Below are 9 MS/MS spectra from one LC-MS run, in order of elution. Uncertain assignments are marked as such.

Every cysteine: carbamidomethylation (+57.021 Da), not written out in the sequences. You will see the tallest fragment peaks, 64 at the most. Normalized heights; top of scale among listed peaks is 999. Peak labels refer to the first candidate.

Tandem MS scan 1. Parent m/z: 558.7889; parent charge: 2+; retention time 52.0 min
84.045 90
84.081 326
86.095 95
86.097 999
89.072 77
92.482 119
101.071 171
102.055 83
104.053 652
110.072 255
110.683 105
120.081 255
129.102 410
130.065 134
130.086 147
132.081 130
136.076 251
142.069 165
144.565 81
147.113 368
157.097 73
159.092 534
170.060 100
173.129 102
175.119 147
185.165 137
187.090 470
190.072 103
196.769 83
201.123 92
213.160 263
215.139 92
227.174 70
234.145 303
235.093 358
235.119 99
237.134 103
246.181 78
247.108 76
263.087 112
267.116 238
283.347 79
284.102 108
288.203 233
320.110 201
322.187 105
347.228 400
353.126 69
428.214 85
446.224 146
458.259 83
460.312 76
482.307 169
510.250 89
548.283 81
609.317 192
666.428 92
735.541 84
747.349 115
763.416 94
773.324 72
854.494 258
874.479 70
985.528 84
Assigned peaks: 147.113 y(1), 246.181 y(2), 482.307 y(4), 666.428 y(6), 854.494 y(8), 985.528 y(9), 263.087 b(2), 320.110 b(3), 129.102 y(1)-H2O, 130.086 y(1)-NH3, 235.093 a(2), 322.187 int. AIH, 84.081 imm K-NH3, 86.097 imm L/I, 104.053 imm M, 110.072 imm H
Assignment: MMGMAIHVVK (near certain, 99%)

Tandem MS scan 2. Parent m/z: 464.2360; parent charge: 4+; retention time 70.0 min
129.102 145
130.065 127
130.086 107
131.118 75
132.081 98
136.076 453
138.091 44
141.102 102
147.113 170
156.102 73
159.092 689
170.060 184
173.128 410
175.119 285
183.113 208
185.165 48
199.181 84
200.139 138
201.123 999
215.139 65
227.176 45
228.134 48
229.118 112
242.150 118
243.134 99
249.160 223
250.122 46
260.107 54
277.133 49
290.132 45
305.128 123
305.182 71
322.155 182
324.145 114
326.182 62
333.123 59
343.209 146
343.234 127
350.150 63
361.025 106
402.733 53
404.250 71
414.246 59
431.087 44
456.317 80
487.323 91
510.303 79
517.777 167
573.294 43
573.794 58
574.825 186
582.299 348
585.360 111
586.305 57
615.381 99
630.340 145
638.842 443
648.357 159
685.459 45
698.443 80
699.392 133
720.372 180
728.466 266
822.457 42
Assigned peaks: 175.119 y(1), 343.209 y(3), 414.246 y(4), 648.357 y(6), 402.733 y(7)^2, 517.777 y(9)^2, 582.299 y(10)^2, 638.842 y(11)^2, 720.372 y(12)^2, 229.118 b(2), 326.182 y(3)-NH3, 573.294 y(10)-H2O^2, 201.123 a(2), 215.139 int. LE-CO, 243.134 int. LE, 322.155 int. WY-CO, 350.150 int. WY, 136.076 imm Y, 159.092 imm W, 573.794 y(10)-H2O^2 iso1
Assignment: DLWYLETERPHAPAR (near certain, 99%)

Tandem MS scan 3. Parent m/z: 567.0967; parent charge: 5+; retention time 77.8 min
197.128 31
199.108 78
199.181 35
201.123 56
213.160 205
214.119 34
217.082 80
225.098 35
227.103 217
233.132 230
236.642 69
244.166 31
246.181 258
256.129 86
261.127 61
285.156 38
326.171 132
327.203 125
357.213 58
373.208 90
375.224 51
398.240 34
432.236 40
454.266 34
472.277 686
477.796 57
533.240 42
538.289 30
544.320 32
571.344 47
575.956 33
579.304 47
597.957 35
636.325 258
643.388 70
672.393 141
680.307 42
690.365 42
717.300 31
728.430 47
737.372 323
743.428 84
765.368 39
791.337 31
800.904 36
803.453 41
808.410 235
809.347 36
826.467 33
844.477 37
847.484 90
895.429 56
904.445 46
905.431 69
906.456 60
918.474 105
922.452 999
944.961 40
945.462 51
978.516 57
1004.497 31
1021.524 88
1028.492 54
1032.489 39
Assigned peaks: 246.181 y(2), 375.224 y(3), 472.277 y(4), 236.642 y(4)^2, 571.344 y(5), 672.393 y(6), 743.428 y(7), 844.477 y(8), 261.127 b(2), 717.300 b(6), 1028.492 b(9), 895.429 b(15)^2, 944.961 b(16)^2, 357.213 y(3)-H2O, 454.266 y(4)-H2O, 826.467 y(8)-H2O, 197.128 b(2)-CH4SO, 233.132 a(2), 326.171 int. VPE, 373.208 int. VTAT, 945.462 b(16)^2 iso1
Assignment: M[Oxidation]IGFDHPTIPVHHQYVVTATVPEVK (near certain, 99%)
Likely co-fragmented peptide: IVNATGFWAR/2 at m/z 567.81, with 213.160 b(2), 327.203 b(3), 398.240 b(4), 432.236 y(3), 579.304 y(4), 636.325 y(5), 737.372 y(6), 808.410 y(7), 922.452 y(8), 1021.524 y(9)

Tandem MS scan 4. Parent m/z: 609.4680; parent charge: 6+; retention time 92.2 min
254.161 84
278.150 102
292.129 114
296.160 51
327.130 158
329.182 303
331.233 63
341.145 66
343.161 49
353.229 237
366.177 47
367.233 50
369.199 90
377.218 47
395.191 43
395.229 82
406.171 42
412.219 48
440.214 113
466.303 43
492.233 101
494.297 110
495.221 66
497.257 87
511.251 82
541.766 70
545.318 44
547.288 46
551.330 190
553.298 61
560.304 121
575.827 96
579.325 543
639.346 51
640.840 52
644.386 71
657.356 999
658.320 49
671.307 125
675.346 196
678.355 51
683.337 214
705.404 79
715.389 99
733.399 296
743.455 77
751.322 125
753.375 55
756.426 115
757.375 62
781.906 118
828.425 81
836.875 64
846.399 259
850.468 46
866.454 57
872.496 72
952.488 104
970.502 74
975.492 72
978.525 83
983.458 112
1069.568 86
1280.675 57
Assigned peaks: 369.199 y(3), 497.257 y(4), 683.337 y(5), 846.399 y(6), 983.458 y(7), 492.233 y(7)^2, 541.766 y(8)^2, 671.307 y(11)^2, 751.322 y(12)^2, 254.161 b(2), 353.229 b(3), 579.325 b(5), 733.399 b(7), 715.389 b(7)-H2O, 551.330 a(5), 705.404 a(7), 341.145 int. PNE, 343.161 int. NEV, 366.177 int. PGPN, 440.214 int. PNEV, 495.221 int. PGPNE, 553.298 int. PNEVL
Assignment: RPVPEPGPNEVLLQMHSVGICGSDVHYWQHGR (very likely, 90%)
Likely co-fragmented peptide: SGFINLDKPANPSSHEVVAWIR/4 at m/z 610.07, with 292.129 b(3), 545.318 y(4), 644.386 y(5), 743.455 y(6), 872.496 y(7), 1280.675 y(11)

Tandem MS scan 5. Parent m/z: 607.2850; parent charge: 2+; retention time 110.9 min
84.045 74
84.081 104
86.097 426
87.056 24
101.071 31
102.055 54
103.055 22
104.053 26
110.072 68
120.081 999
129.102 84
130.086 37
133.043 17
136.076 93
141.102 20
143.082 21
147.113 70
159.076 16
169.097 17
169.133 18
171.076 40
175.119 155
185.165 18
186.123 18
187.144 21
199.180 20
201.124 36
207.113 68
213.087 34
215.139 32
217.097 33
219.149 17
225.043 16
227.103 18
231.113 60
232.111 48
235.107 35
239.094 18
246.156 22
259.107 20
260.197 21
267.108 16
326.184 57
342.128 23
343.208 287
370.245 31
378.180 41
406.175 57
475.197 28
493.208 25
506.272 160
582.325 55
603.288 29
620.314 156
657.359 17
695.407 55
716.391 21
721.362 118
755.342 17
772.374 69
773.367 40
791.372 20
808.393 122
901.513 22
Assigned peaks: 175.119 y(1), 246.156 y(2), 343.208 y(3), 506.272 y(4), 620.314 y(5), 721.362 y(6), 808.393 y(7), 259.107 b(2), 406.175 b(3), 493.208 b(4), 326.184 y(3)-NH3, 603.288 y(5)-NH3, 791.372 y(7)-NH3, 475.197 b(4)-H2O, 84.045 a(1), 231.113 a(2), 378.180 a(3), 141.102 int. PA-CO, 169.097 int. PA, 207.113 int. FS-CO, 217.097 int. FS-H2O, 235.107 int. FS, 87.056 imm N, 101.071 imm Q, 120.081 imm F, 136.076 imm Y
Assignment: [Gln->pyro-Glu]-QFFSTNYPAR (near certain, 99%)

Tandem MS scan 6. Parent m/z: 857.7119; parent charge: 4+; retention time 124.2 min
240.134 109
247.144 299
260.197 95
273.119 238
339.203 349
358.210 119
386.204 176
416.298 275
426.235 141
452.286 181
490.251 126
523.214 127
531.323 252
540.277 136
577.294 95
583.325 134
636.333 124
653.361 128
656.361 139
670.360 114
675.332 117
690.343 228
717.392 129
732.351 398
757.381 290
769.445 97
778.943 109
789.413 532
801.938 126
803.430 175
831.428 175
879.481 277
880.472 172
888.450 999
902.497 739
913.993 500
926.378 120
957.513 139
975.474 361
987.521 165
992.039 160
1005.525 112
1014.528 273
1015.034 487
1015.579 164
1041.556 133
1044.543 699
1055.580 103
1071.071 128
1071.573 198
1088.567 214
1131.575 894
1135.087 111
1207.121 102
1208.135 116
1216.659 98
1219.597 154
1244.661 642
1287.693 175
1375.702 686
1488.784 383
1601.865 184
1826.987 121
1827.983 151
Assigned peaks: no assignments
Assignment: unassigned

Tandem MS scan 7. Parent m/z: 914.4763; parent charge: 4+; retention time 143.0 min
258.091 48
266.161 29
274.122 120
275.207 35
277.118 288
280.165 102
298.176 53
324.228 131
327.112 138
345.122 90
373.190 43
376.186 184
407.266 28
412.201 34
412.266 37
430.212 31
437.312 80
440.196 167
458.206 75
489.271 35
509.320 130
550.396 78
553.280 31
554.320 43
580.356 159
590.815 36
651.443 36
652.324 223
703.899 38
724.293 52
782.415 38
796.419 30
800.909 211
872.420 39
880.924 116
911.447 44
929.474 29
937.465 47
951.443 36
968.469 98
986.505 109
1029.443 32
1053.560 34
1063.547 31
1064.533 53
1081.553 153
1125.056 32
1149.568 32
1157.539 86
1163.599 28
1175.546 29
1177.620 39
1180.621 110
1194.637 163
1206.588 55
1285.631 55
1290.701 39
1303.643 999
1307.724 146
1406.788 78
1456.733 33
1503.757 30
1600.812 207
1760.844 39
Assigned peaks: 275.207 y(2), 412.266 y(3), 509.320 y(4), 580.356 y(5), 782.415 y(7), 929.474 y(8), 986.505 y(9), 1149.568 y(10), 1206.588 y(11), 1303.643 y(12), 652.324 y(12)^2, 1503.757 y(14), 1600.812 y(15), 800.909 y(15)^2, 1760.844 y(16), 880.924 y(16)^2, 937.465 y(17)^2, 1125.056 y(20)^2, 324.228 b(3), 437.312 b(4), 550.396 b(5), 651.443 b(6), 1194.637 b(11), 1307.724 b(12), 1406.788 b(13), 1285.631 y(12)-H2O, 1177.620 b(11)-NH3, 1290.701 b(12)-NH3, 258.091 int. CP, 266.161 int. HK, 274.122 int. IC, 277.118 int. FE, 280.165 int. PSI-H2O, 298.176 int. PSI, 327.112 int. CPS-H2O, 345.122 int. CPS, 373.190 int. VIC, 376.186 int. VFE, 458.206 int. ICPS, 489.271 int. LVFE, 554.320 int. PLLTE
Assignment: ILPLLTENQDGLVFEVICPSIPGYGFSDAPHKK (near certain, 99%)

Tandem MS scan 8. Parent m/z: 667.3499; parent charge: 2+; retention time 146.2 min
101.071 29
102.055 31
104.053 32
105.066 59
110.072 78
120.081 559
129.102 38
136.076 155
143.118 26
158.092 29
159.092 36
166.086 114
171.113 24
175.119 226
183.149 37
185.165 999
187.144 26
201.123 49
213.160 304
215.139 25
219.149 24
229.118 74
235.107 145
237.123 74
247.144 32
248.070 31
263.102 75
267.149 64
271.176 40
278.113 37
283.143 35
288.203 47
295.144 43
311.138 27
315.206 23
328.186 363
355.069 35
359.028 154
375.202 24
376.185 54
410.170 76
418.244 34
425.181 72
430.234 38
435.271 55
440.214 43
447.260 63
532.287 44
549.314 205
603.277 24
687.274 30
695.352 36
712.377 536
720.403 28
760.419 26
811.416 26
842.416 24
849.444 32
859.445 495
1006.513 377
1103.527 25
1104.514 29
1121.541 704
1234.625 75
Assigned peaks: 175.119 y(1), 288.203 y(2), 435.271 y(3), 549.314 y(4), 712.377 y(5), 859.445 y(6), 1006.513 y(7), 1121.541 y(8), 1234.625 y(9), 213.160 b(2), 328.186 b(3), 158.092 y(1)-NH3, 271.176 y(2)-NH3, 418.244 y(3)-NH3, 532.287 y(4)-NH3, 695.352 y(5)-NH3, 842.416 y(6)-NH3, 1103.527 y(8)-H2O, 1104.514 y(8)-NH3, 185.165 a(2), 201.123 int. LD-CO, 229.118 int. LD, 235.107 int. DF-CO, 263.102 int. DF, 267.149 int. FF-CO, 278.113 int. YN, 283.143 int. FY-CO, 295.144 int. FF, 311.138 int. FY, 375.202 int. NFL, 376.185 int. LDF, 410.170 int. DFF, 425.181 int. FYN, 120.081 imm F, 136.076 imm Y
Assignment: VLDFFYNFLR (near certain, 99%)

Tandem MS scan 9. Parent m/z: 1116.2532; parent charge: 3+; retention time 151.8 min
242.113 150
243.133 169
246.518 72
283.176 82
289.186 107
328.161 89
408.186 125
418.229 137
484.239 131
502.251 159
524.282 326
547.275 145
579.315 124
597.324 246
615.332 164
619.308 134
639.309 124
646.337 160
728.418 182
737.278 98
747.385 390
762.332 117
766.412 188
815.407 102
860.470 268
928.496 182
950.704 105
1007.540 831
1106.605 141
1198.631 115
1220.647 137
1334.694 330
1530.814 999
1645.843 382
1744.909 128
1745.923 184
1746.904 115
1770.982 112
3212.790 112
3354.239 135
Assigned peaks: 289.186 y(3), 418.229 y(4), 547.275 y(5), 646.337 y(6), 747.385 y(7), 860.470 y(8), 1007.540 y(9), 1106.605 y(10), 1220.647 y(11), 1334.694 y(12), 1530.814 y(14), 1645.843 y(15), 1744.909 y(16), 502.251 b(5), 615.332 b(6), 728.418 b(7), 928.496 b(9), 1198.631 b(12), 242.113 b(3)-H2O, 484.239 b(5)-H2O, 597.324 b(6)-H2O, 243.133 int. LE, 328.161 int. VNN, 524.282 int. PVNNV, 1745.923 y(16) iso1
Assignment: GTTLELLEAQAASGFIVDPVNNVFLTVEEAAK (near certain, 99%)

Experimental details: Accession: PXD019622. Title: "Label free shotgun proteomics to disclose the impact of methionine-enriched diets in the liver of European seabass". Organism of origin: Dicentrarchus labrax. Liver protein extracted in urea/thiourea/CHAPS, 2-D cleanup, SP3 preparation, Trypsin/LysC digestion; nanoLC on 50 cm C18 EASY-Spray column coupled to Q Exactive, positive DDA top-10 HCD; TOP3 precursor-intensity label-free quantification. Experimental condition: material: liver; time: 85 days of feeding. Cleaved with trypsin. MS used: Q Exactive.